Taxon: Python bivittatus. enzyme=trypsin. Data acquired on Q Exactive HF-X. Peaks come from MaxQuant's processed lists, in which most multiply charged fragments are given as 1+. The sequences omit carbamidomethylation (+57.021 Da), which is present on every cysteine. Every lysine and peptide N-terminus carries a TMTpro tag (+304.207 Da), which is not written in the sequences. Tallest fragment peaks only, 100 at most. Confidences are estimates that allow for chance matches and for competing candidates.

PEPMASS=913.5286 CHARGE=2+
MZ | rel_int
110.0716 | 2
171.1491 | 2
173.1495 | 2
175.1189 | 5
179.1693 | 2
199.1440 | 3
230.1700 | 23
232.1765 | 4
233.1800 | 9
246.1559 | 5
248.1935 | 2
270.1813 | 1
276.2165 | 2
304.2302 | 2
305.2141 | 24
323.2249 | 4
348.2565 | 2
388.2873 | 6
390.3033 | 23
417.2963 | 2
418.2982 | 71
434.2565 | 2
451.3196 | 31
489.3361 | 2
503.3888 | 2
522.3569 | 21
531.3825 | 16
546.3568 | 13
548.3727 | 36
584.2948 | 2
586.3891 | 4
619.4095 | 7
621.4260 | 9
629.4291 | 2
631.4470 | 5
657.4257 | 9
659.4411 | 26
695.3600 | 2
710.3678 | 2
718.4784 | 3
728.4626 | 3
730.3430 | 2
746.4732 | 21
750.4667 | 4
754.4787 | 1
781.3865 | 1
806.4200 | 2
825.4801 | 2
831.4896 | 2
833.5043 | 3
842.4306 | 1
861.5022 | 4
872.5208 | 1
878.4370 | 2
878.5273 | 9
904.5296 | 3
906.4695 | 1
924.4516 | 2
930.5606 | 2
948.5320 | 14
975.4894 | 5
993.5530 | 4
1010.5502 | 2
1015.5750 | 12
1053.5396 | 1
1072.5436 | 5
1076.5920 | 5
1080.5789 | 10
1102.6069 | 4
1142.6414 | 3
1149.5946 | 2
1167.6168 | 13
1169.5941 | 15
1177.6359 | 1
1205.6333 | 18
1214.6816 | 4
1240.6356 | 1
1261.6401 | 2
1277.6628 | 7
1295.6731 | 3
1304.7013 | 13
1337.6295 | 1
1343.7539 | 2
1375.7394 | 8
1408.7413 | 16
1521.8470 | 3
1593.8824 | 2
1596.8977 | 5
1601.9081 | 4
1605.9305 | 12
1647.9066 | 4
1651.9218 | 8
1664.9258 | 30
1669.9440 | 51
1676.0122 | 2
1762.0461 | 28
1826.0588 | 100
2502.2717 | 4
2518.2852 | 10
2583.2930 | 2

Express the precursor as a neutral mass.
1825.043 Da. Working: subtract the proton mass 1.00728 from the m/z, then multiply by 2.

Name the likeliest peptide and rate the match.
LLQSSDQEVAK
Probability correct: 0.99
Not ruled out: n/a

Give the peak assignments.
451.32 is y1, 522.36 is y2, 621.43 is y3, 750.47 is y4, 878.53 is y5, 993.55 is y6, 1080.58 is y7, 1167.62 is y8, 1295.67 is y9, 418.30 is b1, 531.38 is b2, 659.44 is b3, 746.47 is b4, 833.50 is b5, 948.53 is b6, 1076.59 is b7, 1205.63 is b8, 1304.70 is b9, 1375.74 is b10, 861.50 is y5-NH3, 1277.66 is y9-H2O, 728.46 is b4-H2O, 390.30 is a1, 503.39 is a2, 631.45 is a3, 718.48 is a4, 1177.64 is a8, 904.53 is precursor-H2O²⁺, 1826.06 is precursor, 305.21 is intact tag